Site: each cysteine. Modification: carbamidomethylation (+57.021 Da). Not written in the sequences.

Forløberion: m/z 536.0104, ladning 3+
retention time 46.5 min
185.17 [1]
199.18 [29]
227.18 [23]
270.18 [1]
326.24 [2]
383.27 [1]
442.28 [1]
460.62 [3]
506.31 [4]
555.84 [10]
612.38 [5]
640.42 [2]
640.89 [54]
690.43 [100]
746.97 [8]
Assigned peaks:
199.18,a2
227.18,b2
270.18,LVG internal
326.24,b3
383.27,b4
442.28,y8++
460.62,y13+++
506.31,y9++
555.84,y10++
612.38,y11++
640.42,y6
640.89,y12++
690.43,y13++
746.97,y14++
Putative peptide: LLVGLVQSRPAALLR (almost certain, 99%)
PTMs: none | Molecular formula: C73H132N22O18 | Calculated monoisotopic mass: 1605.0090 Da | Precursor error: +0.2 ppm | Explained intensity: 100%

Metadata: Conditions of this sample: run type: standard. Fragmentation = HCD. These are synthetic peptides, not a digest.